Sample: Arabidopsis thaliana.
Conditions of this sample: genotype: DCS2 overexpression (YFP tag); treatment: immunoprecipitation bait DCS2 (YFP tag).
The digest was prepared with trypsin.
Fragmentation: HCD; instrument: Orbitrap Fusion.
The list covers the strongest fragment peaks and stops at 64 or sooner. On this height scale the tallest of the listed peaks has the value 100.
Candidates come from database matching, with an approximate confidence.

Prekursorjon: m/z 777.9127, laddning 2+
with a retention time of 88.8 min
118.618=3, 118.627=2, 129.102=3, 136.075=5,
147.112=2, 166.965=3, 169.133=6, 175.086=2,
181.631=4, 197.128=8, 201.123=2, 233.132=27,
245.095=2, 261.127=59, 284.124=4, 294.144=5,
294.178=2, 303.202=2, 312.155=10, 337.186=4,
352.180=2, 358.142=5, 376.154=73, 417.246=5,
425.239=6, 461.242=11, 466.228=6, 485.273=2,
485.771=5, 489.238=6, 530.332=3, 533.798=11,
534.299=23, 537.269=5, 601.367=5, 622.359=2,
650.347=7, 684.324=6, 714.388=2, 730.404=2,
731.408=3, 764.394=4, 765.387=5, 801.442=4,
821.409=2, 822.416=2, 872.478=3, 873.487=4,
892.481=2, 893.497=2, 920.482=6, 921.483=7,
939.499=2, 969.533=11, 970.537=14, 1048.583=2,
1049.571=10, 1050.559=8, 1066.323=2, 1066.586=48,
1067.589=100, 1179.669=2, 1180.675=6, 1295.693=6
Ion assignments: 147.112 [y1 +K], 303.202 [y3 +GV], 417.246 [y4 +N], 530.332 [y5 +L], 601.367 [y6 +A], 730.404 [y7 +E], 801.442 [y8 +A], 872.478 [y9 +A], 969.533 [y10 +P], 485.273 [y10++], 1066.586 [y11 +P], 533.798 [y11++], 1179.669 [y12 +I], 261.127 [b2 +M[Oxidation]L], 376.154 [b3 +D], 489.238 [b4 +I], 129.102 [y1-H2O], 1048.583 [y11-H2O], 1049.571 [y11-NH3], 197.128 [b2-CH4SO], 312.155 [b3-CH4SO], 358.142 [b3-H2O], 425.239 [b4-CH4SO], 233.132 [a2], 461.242 [a4], 337.186 [int. PPAA], 466.228 [int. PPAAE], 537.269 [int. PPAAEA]
Leading candidate: M[Oxidation]LDIPPAAEALNGVK
Confidence: very strong
Modifications: oxidation on M1
Chemical formula: C68H115N17O22S
Theoretical neutral mass: 1553.8123 Da
Explained intensity: 56%
Bonds covered: 12 of 14
Precursor neutral mass: 1553.811 Da
Termini: one end was not made by the enzyme
Residues the ladder does not order: M1-L2, G13-V14